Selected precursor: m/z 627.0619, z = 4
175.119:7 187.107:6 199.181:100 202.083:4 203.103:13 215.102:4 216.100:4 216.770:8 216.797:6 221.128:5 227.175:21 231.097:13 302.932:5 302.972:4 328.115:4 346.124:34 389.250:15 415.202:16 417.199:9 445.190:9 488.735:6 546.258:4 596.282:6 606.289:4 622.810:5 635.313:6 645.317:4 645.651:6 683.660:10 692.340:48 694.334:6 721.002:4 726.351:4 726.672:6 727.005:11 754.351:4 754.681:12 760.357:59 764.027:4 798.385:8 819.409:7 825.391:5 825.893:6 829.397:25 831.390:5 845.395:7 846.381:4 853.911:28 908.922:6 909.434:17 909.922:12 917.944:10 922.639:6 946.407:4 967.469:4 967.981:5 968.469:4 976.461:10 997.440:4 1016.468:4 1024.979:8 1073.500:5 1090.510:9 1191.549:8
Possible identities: {"LITEDVQGKNCLTNFHGMDLTR": "99%"}
Modifications: none
Precursor error: +1.3 ppm
Explained intensity: 79%
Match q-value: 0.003
Protein: Small ribosomal subunit protein eS1 (RPS3A, P61247)
Residues: 86-107
Organism: Homo sapiens
Measured neutral mass: 2504.218 Da
Order not shown by the fragments: K9-L12, M18-D19, L20-T21
Fragment ions: 175.119 = y1; 187.107 = internal DV-CO; 199.181 = a2; 203.103 = internal TE-CO; 215.102 = internal DV; 227.175 = b2; 231.097 = internal TE; 328.115 = internal TED-H2O; 346.124 = internal TED; 389.250 = y3; 415.202 = y7++; 445.190 = internal TEDV; 488.735 = y8++; 596.282 = y10++; 622.810 = precursor-NH3++++; 635.313 = y5; 645.317 = y17+++; 645.651 = y17+++ 13C; 683.660 = y18+++; 692.340 = y6; 726.672 = y19+++; 727.005 = y19+++ 13C; 760.357 = y20+++; 825.391 = y14++; 825.893 = y14++ 13C; 829.397 = y7; 845.395 = y15-NH3++; 853.911 = y15++; 908.922 = y16-H2O++; 909.434 = y16-NH3++; 917.944 = y16++; 967.469 = y17++; 976.461 = y8; 1016.468 = y18-NH3++; 1024.979 = y18++; 1090.510 = y9; 1191.549 = y10

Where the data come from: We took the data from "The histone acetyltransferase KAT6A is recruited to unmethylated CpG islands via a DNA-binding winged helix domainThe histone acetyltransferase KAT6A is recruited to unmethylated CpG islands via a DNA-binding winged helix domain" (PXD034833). Sample source (organism): Homo sapiens. Conditions of this sample: strain: HEK293; material: cells; extract: FLAG immunoprecipitation. Proteolysis: trypsin. Acquired on Q Exactive HF with HCD.